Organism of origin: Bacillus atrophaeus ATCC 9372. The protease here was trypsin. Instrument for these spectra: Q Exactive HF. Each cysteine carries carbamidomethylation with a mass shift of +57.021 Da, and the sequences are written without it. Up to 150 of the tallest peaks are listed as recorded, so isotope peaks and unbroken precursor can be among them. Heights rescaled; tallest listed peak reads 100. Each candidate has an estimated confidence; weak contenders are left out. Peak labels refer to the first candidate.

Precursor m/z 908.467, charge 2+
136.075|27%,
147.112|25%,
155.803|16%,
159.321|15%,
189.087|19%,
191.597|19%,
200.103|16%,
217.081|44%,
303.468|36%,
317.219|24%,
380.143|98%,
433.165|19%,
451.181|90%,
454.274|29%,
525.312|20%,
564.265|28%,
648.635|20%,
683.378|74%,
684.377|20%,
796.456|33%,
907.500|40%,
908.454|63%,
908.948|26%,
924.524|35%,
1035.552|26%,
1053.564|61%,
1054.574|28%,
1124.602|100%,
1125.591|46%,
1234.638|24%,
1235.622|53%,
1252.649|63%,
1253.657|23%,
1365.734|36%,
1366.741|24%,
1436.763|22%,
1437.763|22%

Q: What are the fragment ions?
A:
mz,ion
147.112,y1 +K
317.219,y3 +AV
454.274,y4 +H
525.312,y5 +A
683.378,y7 +GT
796.456,y8 +L
924.524,y9 +Q
1053.564,y10 +E
1124.602,y11 +A
1252.649,y12 +Q
1365.734,y13 +L
1436.763,y14 +A
217.081,b2 +SE
380.143,b3 +Y
451.181,b4 +A
564.265,b5 +L
1035.552,y10-H2O
1234.638,y12-H2O
1235.622,y12-NH3
433.165,b4-H2O
189.087,a2
908.454,precursor++
200.103,int. QA
136.075,immonium Y
684.377,y7 iso1
1054.574,y10 iso1
1253.657,y12 iso1
1366.741,y13 iso1
1437.763,y14 iso1

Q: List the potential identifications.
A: SEYALQAEQLGTAHAVK
Confidence in the match: 0.99